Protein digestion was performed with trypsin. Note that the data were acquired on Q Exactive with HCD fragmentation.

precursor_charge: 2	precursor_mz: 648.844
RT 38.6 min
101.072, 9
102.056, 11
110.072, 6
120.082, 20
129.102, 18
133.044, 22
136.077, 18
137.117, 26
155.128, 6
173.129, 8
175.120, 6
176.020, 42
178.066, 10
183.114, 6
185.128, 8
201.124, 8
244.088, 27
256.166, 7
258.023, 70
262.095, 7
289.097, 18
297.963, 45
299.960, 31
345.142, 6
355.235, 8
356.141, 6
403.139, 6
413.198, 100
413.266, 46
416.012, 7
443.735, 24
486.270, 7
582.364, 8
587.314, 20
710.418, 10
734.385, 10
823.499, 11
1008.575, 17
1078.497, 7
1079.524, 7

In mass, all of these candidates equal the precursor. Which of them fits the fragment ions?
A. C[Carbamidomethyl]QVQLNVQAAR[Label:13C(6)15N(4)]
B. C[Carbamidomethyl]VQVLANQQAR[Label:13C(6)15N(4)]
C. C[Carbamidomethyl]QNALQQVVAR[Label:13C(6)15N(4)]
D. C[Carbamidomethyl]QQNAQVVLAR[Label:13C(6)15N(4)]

Candidate C.

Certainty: 99%
Fragment annotation:
101.072,imm Q
133.044,a1
185.128,y1
256.166,y2
289.097,b2
355.235,y3
403.139,b3
582.364,y5
710.418,y6
823.499,y7
1008.575,y9